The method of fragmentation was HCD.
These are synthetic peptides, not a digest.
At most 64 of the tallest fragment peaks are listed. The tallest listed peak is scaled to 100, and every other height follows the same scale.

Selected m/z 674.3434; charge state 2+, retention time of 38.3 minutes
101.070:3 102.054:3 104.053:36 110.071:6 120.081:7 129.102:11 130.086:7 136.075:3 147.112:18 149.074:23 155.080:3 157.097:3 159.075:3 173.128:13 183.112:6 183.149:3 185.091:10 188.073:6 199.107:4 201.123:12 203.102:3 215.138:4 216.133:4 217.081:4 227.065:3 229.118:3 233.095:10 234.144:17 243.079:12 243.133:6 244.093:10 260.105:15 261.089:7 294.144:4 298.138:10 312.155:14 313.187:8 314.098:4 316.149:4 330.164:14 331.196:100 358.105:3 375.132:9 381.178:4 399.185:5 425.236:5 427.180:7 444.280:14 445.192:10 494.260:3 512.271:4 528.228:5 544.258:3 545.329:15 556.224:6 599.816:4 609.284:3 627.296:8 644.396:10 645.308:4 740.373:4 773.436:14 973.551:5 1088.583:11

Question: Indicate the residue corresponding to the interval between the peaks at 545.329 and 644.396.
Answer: A gap of 99.067 fits valine (V), residue mass 99.068.

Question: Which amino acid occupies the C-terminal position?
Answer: It is lysine (K).

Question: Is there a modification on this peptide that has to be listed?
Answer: None to report.

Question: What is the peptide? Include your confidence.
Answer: MQDSLEVTLPSK, secure

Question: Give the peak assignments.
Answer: 147.112 = y1 | 234.144 = y2 | 331.196 = y3 | 444.280 = y4 | 545.329 = y5 | 644.396 = y6 | 773.436 = y7 | 973.551 = y9 | 1088.583 = y10 | 260.105 = b2 | 375.132 = b3 | 129.102 = y1-18 | 130.086 = y1-17 | 216.133 = y2-18 | 313.187 = y3-18 | 599.816 = y11-18(2+) | 243.079 = b2-17 | 358.105 = b3-17 | 157.097 = int(PS-28) | 173.128 = int(SL-28) | 183.112 = int(SL-18) | 185.091 = int(PS) | 201.123 = int(SL) | 215.138 = int(TL) | 229.118 = int(EV) | 243.133 = int(LE) | 244.093 = int(QD) | 298.138 = int(DSL-18) | 312.155 = int(SLE-18) | 316.149 = int(DSL) | 330.164 = int(SLE) | 445.192 = int(DSLE) | 101.070 = imm(Q) | 102.054 = imm(E) | 104.053 = imm(M)

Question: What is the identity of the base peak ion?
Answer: Ion: y3. m/z: 331.196. Corresponds to the last 3 residues (PSK), charge 1+.

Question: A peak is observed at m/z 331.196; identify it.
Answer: The ion at m/z 331.196 is y3, corresponding to the last 3 residues (PSK), charge 1+.